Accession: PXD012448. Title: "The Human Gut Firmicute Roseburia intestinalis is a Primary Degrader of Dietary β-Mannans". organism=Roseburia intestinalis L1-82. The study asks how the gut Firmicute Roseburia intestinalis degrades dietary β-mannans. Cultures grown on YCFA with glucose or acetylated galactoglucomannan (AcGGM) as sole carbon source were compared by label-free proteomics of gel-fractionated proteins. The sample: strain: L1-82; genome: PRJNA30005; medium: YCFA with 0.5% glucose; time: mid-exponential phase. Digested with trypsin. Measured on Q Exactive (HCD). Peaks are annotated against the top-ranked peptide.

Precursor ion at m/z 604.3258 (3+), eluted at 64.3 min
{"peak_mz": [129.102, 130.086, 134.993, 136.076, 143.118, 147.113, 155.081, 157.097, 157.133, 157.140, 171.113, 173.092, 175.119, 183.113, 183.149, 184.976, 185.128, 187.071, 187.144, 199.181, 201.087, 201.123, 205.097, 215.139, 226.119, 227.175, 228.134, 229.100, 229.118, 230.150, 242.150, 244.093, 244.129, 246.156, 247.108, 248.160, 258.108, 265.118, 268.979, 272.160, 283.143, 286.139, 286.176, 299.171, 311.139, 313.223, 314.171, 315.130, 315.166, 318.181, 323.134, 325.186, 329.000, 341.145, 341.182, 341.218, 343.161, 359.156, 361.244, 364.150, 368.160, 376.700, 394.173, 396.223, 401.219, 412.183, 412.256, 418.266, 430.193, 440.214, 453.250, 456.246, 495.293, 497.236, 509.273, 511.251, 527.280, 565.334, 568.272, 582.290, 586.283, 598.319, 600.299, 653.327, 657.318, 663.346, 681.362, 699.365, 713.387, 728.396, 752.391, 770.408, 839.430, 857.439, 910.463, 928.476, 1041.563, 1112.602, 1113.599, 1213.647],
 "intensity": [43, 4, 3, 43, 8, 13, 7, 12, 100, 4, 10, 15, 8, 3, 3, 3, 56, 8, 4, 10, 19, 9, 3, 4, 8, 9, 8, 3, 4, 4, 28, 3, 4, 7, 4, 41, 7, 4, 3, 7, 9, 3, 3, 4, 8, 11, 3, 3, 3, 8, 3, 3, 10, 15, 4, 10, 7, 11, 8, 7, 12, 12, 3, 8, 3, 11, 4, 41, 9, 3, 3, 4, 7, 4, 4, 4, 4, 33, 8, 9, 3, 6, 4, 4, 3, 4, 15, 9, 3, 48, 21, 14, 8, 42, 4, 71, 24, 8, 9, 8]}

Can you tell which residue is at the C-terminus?
Lysine (K).

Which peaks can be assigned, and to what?
y1: 147.113
y2: 248.160
y3: 361.244
y4: 418.266
y5: 565.334
y6: 728.396
y7: 857.439
y8: 928.476
y9: 1041.563
y10: 1112.602
y11: 1213.647
b2: 185.128
b3: 242.150
b4: 341.218
b5: 412.256
b6: 527.280
b7: 598.319
b8: 699.365
b9: 770.408
y1-H2O: 129.102
y1-NH3: 130.086
y2-H2O: 230.150
y4-NH3++: 201.123
y7-H2O: 839.430
y8-H2O: 910.463
b6-H2O: 509.273
b8-H2O: 681.362
b9-H2O: 752.391
a2: 157.133
a4: 313.223
LG-CO internal: 143.118
AT-H2O internal: 155.081
GV internal: 157.097
LG internal: 171.113
AT internal: 173.092
AD internal: 187.071
LT-CO internal: 187.144
AE internal: 201.087
FG internal: 205.097
LT internal: 215.139
ATA-H2O internal: 226.119
GVA internal: 228.134
ATA internal: 244.129
ADA internal: 258.108
GLT internal: 272.160
YF-CO internal: 283.143
VAD internal: 286.139
TAI internal: 286.176
YF internal: 311.139
IAE internal: 314.171
FGL internal: 318.181
GVAD internal: 343.161
ADAT internal: 359.156
AEY internal: 364.150
YFG internal: 368.160
imm. Y: 136.076
y10 M+1: 1113.599

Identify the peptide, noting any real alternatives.
ALGVADATAIAEYFGLTK
Probability correct: 99%